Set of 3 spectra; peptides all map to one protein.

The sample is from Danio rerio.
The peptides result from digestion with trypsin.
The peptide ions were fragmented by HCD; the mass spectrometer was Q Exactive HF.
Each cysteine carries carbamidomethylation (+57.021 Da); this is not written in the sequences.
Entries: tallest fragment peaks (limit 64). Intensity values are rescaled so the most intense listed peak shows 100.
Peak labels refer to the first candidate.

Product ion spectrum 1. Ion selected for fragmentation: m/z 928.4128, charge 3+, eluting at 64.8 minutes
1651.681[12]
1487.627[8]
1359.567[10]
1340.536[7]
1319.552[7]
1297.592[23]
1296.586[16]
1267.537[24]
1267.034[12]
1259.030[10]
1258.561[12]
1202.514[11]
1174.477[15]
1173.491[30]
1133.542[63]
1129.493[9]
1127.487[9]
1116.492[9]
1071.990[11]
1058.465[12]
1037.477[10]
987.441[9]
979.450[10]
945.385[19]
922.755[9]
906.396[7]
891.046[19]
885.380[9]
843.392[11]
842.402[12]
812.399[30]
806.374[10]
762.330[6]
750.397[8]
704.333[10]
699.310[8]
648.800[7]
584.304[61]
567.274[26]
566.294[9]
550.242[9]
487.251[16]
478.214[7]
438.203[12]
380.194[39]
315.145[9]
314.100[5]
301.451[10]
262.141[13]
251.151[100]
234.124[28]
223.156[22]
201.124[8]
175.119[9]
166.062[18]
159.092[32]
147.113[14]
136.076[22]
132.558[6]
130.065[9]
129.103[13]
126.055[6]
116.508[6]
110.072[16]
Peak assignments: 147.11 (y1 +K) | 262.14 (y2 +D) | 487.25 (y4 +PQ) | 584.30 (y5 +P) | 842.40 (y8 +NGS) | 979.45 (y9 +H) | 1133.54 (y11 +PG) | 567.27 (y11 2+) | 1296.59 (y12 +Y) | 648.80 (y12 2+) | 1202.51 (y21 2+) | 1267.03 (y22 2+ +E) | 251.15 (b2 +LH) | 380.19 (b3 +E) | 699.31 (b6 +FDG) | 945.39 (b8 +MD) | 1058.47 (b9 +I) | 1173.49 (b10 +D) | 1359.57 (b11 +W) | 1487.63 (b12 +Q) | 129.10 (y1-H2O) | 566.29 (y5-H2O) | 223.16 (a2) | 315.15 (WQ internal) | 110.07 (imm. H) | 136.08 (imm. Y) | 159.09 (imm. W) | 1267.54 (y22 2+ iso1) | 1297.59 (y12 iso1)
Assignment: LHEFDGMDIDWQYPGHNGSPPQDK - very strong, 99%

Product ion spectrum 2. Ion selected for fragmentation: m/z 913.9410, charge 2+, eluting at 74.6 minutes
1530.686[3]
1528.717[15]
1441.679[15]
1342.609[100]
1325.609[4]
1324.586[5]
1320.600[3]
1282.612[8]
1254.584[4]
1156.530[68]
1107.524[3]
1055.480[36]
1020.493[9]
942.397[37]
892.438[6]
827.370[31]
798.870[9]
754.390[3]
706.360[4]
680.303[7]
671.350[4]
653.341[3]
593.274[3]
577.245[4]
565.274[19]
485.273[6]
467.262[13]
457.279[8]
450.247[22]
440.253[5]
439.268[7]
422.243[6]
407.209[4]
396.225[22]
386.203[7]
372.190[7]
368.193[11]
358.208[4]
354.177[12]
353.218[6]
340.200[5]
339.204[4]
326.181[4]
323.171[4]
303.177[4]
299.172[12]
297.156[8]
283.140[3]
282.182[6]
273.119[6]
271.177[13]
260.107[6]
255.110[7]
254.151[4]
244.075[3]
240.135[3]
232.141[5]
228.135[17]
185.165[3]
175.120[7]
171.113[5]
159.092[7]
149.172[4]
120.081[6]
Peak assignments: 175.12 (y1 +R) | 232.14 (y2 +G) | 303.18 (y3 +A) | 450.25 (y4 +F) | 565.27 (y5 +D) | 680.30 (y6 +D) | 827.37 (y7 +F) | 942.40 (y8 +D) | 1055.48 (y9 +L) | 1156.53 (y10 +T) | 1342.61 (y11 +W) | 1441.68 (y12 +V) | 1528.72 (y13 +S) | 171.11 (b2 +LG) | 228.14 (b3 +G) | 299.17 (b4 +A) | 386.20 (b5 +S) | 485.27 (b6 +V) | 671.35 (b7 +W) | 368.19 (b5-H2O) | 467.26 (b6-H2O) | 653.34 (b7-H2O) | 754.39 (b8-H2O) | 271.18 (a4) | 358.21 (a5) | 457.28 (a6) | 273.12 (GGAS internal) | 120.08 (imm. F) | 159.09 (imm. W)
Assignment: LGGASVWTLDFDDFAGR - very strong, 99%

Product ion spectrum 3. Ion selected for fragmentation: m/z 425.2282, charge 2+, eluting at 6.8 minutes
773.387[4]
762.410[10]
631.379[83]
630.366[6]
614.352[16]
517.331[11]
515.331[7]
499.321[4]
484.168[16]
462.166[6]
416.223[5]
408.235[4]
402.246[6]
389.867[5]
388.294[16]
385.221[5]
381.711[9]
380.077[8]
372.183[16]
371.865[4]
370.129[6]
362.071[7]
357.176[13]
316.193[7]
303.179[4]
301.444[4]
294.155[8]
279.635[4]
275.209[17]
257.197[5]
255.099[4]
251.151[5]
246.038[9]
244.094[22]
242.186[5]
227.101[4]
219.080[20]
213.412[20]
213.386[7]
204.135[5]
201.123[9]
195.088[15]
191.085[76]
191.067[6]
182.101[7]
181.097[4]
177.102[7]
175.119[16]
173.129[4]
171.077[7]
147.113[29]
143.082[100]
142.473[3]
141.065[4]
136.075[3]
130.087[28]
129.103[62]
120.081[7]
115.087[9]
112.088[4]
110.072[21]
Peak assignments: 147.11 (y1 +K) | 275.21 (y2 +K) | 388.29 (y3 +L) | 517.33 (y4 +E) | 631.38 (y5 +N) | 316.19 (y5 2+) | 762.41 (y6 +M) | 381.71 (y6 2+) | 219.08 (b2 +SM) | 462.17 (b4 +NE) | 129.10 (y1-H2O) | 130.09 (y1-NH3) | 257.20 (y2-H2O) | 499.32 (y4-H2O) | 614.35 (y5-NH3) | 191.09 (a2) | 416.22 (parent-H2O 2+) | 242.19 (LK internal) | 244.09 (NE internal) | 357.18 (NEL internal)
Assignment: SMNELKK - very strong, 99%

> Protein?
chitinase (chia.1, Q7ZVF1).

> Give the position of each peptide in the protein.
SMNELKK (80-86), LHEFDGMDIDWQYPGHNGSPPQDK (130-153), LGGASVWTLDFDDFAGR (353-369).

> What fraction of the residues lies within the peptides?
11% coverage, from 48 of 455 residues.